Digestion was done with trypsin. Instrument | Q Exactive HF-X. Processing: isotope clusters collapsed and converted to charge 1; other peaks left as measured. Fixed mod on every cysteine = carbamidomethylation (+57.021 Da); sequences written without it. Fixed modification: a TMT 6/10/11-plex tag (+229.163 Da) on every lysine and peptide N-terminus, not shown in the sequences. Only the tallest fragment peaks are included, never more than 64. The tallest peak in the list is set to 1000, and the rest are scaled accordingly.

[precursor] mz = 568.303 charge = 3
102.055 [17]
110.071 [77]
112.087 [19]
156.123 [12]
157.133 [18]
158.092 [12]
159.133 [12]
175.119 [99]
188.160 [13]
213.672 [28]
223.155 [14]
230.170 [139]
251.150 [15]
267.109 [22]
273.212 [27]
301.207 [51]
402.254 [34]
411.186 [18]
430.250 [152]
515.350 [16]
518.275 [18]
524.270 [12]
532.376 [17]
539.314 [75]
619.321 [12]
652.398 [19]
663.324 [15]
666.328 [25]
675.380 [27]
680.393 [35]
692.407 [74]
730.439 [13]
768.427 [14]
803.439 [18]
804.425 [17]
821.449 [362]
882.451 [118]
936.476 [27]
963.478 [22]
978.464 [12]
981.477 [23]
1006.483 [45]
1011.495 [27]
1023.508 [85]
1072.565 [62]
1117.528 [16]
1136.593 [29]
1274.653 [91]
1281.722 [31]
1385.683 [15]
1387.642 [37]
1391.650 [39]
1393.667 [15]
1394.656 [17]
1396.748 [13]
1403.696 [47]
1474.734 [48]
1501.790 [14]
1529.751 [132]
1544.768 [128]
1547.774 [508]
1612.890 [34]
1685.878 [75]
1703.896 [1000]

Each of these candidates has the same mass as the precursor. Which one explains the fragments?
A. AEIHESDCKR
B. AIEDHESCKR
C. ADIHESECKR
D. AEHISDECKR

D = AEHISDECKR. Matched b and y ions stand at 8 for A, 5 for B, 7 for C and 12 for D.

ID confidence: very strong
Ions assigned: 102.055 -> Imm-E, 110.071 -> Imm-H, 112.087 -> Imm-R-NH3, 158.092 -> y1-NH3, 175.119 -> y1, 230.170 -> cleaved tag, 273.212 -> a1, 301.207 -> b1, 402.254 -> a2, 430.250 -> b2, 515.350 -> y2-NH3, 532.376 -> y2, 539.314 -> a3, 652.398 -> a4, 675.380 -> y3-NH3, 680.393 -> b4, 692.407 -> y3, 803.439 -> y4-H2O, 804.425 -> y4-NH3, 821.449 -> y4, 882.451 -> b6, 936.476 -> y5, 1006.483 -> y6-NH3, 1011.495 -> b7, 1023.508 -> y6, 1136.593 -> y7